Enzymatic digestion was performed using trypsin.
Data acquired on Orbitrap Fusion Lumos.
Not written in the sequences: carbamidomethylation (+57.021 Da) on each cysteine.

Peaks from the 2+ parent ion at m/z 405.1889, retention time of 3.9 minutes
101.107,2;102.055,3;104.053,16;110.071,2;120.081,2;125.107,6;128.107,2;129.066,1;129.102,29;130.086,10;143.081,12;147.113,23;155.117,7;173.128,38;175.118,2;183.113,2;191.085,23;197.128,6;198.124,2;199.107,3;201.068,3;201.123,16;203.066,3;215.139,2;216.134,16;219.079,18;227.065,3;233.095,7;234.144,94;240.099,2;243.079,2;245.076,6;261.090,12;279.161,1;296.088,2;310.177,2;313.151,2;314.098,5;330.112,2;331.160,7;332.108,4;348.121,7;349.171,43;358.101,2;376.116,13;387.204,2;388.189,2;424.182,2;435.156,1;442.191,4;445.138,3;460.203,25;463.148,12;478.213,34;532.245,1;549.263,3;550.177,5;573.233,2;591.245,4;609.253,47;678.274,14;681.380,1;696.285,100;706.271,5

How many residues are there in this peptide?
A total of 7 residues.

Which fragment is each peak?
| m/z | ion |
|---|---|
| 147.11 | y_1 |
| 234.14 | y_2 |
| 349.17 | y_3 |
| 478.21 | y_4 |
| 609.25 | y_5 |
| 696.29 | y_6 |
| 201.12 | b_2 |
| 129.10 | y_1-H2O |
| 130.09 | y_1-NH3 |
| 216.13 | y_2-H2O |
| 331.16 | y_3-H2O |
| 460.20 | y_4-H2O |
| 591.25 | y_5-H2O |
| 678.27 | y_6-H2O |
| 183.11 | b_2-H2O |
| 173.13 | a_2 |
| 191.09 | SM-CO internal |
| 201.07 | SM-H2O internal |
| 203.07 | DS internal |
| 219.08 | SM internal |
| 227.07 | ED-H2O internal |
| 233.10 | ME-CO internal |
| 243.08 | ME-H2O internal |
| 245.08 | ED internal |
| 261.09 | ME internal |
| 314.10 | EDS-H2O internal |
| 330.11 | SME-H2O internal |
| 332.11 | EDS internal |
| 348.12 | SME internal |
| 376.12 | MED internal |
| 463.15 | SMED internal |
| 101.11 | immonium K |
| 102.06 | immonium E |
| 104.05 | immonium M |

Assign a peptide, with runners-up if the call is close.
LSMEDSK [99%]

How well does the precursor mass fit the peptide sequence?
-0.5 ppm, based on a calculated m/z of 405.1891.

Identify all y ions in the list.
y1, y2, y3, y4, y5 and y6.

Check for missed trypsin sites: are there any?
None.

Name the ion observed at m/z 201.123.
That peak, m/z 201.123, is b_2: the first 2 residues (LS), charge 1+.